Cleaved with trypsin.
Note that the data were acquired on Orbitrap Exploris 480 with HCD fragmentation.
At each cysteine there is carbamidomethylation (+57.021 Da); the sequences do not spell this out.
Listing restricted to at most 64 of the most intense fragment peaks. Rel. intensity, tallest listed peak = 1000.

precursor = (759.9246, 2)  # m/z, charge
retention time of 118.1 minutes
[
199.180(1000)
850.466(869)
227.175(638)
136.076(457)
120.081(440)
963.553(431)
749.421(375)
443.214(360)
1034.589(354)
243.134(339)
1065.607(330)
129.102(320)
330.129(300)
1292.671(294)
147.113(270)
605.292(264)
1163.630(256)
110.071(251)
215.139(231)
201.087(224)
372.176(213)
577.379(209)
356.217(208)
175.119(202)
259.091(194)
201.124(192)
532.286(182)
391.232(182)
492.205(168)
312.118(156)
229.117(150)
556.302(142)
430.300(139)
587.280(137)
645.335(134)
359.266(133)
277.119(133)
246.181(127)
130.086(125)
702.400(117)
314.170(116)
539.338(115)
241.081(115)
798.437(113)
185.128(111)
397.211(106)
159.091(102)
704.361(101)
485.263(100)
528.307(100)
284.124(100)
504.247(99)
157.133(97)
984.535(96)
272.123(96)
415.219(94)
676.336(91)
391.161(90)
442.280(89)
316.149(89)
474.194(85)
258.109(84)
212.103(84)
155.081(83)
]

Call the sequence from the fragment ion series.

Precursor neutral mass is 1517.835 Da (m/z 759.9246, charge state 2+).

Here is the y series, read from the C-terminus and starting from water plus a proton (19.018):
y1 147.113: +128.095 = K
y2 246.181: +99.068 = V
y3 359.266: +113.085 = L/I
y4 430.300: +71.034 = A
y 749.421: +319.121 = residues left unassigned
y 850.466: +101.045 = T
y 963.553: +113.087 = L/I
y 1034.589: +71.036 = A
y 1163.630: +129.041 = E
y 1292.671: +129.041 = E
Gap from the last y ion to MH+: 226.17 = a mass that would fit L/I + L/I

The b ions, taken from the N-terminus, build up from a proton (1.007):
b2 227.175: +226.168 = a mass that would fit L/I + L/I
b3 356.217: +129.042 = E
b4 485.263: +129.046 = E
b5 556.302: +71.039 = A

From these steps alone: (226.168 Da)EEALT(319.121 Da)ALVK. Read L as L or I.

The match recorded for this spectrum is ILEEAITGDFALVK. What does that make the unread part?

IL accounts for the 226.168 gap (calc. 226.168).
GDF accounts for the 319.121 gap (calc. 319.117).
Peptide mass: 1517.834 Da (calculated).

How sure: firm, 99%
Peak identities: {"immonium F": 120.081, "y1-H2O": 129.102, "y1-NH3": 130.086, "y1": 147.113, "int AI-CO": 157.133, "int AI": 185.128, "a2": 199.180, "int EA": 201.087, "int IT": 215.139, "b2": 227.175, "int EE-H2O": 241.081, "int LE": 243.134, "y2": 246.181, "int EE": 259.091, "int EEA-H2O": 312.118, "int EAI": 314.170, "int EEA": 330.129, "b3": 356.217, "y3": 359.266, "int LEE": 372.176, "int GDFA": 391.161, "int EAIT": 415.219, "y4": 430.300, "int LEEA": 443.214, "b4": 485.263, "b5": 556.302, "y7": 749.421, "y8": 850.466, "y9": 963.553, "y10": 1034.589, "y11": 1163.630, "y12": 1292.671}